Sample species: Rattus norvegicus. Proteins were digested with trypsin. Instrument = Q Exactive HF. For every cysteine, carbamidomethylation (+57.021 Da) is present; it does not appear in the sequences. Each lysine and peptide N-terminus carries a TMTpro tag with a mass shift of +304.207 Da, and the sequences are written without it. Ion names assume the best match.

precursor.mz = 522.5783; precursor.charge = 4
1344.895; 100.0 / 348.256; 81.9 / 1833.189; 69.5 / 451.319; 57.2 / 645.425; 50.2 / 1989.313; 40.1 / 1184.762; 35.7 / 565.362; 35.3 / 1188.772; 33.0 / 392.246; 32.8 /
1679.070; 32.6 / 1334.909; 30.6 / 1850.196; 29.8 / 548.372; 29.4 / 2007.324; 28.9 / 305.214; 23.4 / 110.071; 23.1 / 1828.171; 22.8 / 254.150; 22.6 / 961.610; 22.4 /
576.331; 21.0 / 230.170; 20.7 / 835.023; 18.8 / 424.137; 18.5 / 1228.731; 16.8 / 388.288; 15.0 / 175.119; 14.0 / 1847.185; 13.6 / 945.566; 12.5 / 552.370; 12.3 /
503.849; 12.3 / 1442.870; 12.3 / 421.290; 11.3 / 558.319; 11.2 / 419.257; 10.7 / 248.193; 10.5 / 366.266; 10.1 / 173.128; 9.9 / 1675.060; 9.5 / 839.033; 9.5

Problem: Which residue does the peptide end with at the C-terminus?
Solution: K (lysine).

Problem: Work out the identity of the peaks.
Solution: 305.214 whole tag, 421.290 b6+++, 451.319 y1, 503.849 b4++, 548.372 y2, 645.425 y3, 1344.895 b7-H3PO4, 1442.870 b7

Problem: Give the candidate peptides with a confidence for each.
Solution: KVAVVRT(+79.97)PPK, probability 0.99

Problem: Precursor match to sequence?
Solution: m/z calculated: 522.5785. Resulting error: -0.4 ppm.

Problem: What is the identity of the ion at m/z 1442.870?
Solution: The ion at m/z 1442.870 is b7, corresponding to the first 7 residues (KVAVVRT), charge 1+.